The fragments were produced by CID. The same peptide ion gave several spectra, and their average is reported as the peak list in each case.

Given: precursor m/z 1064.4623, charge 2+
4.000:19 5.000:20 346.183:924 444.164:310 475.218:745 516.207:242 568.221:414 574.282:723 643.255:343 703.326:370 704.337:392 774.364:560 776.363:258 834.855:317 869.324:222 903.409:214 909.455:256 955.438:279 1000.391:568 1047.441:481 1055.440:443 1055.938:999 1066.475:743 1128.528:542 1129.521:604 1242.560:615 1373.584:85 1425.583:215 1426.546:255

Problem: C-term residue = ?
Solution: Arginine, R.

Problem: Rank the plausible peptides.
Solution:
#1 EQDAAAGNENPQEAEVEGNR: 0.99

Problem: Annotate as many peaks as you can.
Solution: 346.183 [y(3)], 475.218 [y(4)], 574.282 [y(5)], 703.326 [y(6)], 774.364 [y(7)], 903.409 [y(8)], 1128.528 [y(10)], 1242.560 [y(11)], 444.164 [b(4)], 643.255 [b(7)], 1000.391 [b(10)], 1425.583 [b(14)], 568.221 [b(6)-H2O], 869.324 [b(9)-NH3], 1055.440 [parent-H2O++], 1055.938 [parent-NH3++], 1129.521 [y(10) iso1]

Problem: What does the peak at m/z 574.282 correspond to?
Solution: The ion observed at m/z 574.282 is y(5). It represents the last 5 residues (VEGNR), charge 1+.

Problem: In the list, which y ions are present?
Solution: y3, y4, y5, y6, y7, y8, y10 and y11.